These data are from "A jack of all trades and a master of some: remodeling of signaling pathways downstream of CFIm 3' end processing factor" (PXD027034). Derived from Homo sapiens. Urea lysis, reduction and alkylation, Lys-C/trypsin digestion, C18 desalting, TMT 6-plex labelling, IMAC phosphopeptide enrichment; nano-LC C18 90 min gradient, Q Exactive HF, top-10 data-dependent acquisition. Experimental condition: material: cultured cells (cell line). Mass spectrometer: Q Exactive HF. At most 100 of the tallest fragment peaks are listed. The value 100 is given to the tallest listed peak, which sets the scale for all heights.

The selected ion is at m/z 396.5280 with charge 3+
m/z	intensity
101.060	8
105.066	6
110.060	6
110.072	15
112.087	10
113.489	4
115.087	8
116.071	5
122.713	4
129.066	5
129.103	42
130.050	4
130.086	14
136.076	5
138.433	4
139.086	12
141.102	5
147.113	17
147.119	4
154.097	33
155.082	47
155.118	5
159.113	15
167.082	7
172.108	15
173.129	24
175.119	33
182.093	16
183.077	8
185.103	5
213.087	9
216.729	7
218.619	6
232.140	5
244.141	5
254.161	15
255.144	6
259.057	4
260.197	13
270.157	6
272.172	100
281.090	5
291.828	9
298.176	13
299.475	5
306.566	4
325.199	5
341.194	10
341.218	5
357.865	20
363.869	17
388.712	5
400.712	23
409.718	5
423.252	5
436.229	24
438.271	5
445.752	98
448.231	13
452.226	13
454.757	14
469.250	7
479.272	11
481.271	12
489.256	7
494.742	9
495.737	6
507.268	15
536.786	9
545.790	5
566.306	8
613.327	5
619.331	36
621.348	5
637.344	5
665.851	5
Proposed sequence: QAPRAPQS[+79.9663]PR [99%]
Mods: phosphorylation on S8 | Theoretical neutral mass: 1186.5608 Da | Precursor error: +1.1 ppm | Explained intensity: 43% | Protein: Nucleoprotein TPR (TPR, P12270) | Species: Homo sapiens | Measured neutral mass: 1186.562 Da
Fragment assignments: y2+ = 272.172, y8-H3PO4++ = 445.752, y1+ = 175.119, b4-NH3+ = 436.229, parent-H3PO4+++ = 363.869, b2-H2O+ = 182.093, a2+ = 172.108, b5-NH3+ = 507.268, y2-H2O+ = 254.161, y9-H3PO4++ = 481.271, y3-H3PO4+ = 341.194, imm R-NH3 = 112.087, y8++ = 494.742, b2-NH3+ = 183.077, y5-H3PO4+ = 566.306, y4-H3PO4+ = 469.250, b4-NH3++ = 218.619, y2-NH3+ = 255.144, b6+ = 621.348, y6-H3PO4+ = 637.344, int. APR = 325.199, b8-H3PO4++ = 409.718